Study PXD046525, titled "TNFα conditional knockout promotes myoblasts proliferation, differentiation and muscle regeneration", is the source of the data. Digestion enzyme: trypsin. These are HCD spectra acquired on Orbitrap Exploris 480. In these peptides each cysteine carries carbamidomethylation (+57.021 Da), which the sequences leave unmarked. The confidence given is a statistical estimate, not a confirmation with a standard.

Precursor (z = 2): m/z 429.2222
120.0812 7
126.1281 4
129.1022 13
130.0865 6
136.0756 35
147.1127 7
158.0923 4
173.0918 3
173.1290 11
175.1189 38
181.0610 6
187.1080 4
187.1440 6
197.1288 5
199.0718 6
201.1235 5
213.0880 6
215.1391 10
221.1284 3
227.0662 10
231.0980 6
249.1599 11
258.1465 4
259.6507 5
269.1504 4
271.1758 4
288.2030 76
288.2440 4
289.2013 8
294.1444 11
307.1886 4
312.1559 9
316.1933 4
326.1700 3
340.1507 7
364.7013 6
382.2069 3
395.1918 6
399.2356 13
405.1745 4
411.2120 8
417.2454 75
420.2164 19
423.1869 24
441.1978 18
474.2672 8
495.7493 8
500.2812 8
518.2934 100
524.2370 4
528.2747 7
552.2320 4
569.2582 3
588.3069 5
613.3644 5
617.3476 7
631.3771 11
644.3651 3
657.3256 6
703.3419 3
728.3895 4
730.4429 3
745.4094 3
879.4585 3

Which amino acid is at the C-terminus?
Arginine (R).

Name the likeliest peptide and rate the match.
[-17.0265]-QTLDELR
Posterior probability: 95%

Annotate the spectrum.
175.12 -> y1, 288.20 -> y2, 417.25 -> y3, 213.09 -> b2, 326.17 -> b3, 441.20 -> b4, 158.09 -> y1-17, 271.18 -> y2-17, 399.24 -> y3-18, 728.39 -> y6-18, 364.70 -> y6-18(2+), 423.19 -> b4-18, 552.23 -> b5-18, 420.22 -> parent-18(2+), 187.14 -> int TL-28, 197.13 -> int TL-18, 215.14 -> int TL

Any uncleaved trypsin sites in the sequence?
It has none.

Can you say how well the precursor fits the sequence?
m/z calculated: 429.2218. Resulting error: +0.9 ppm.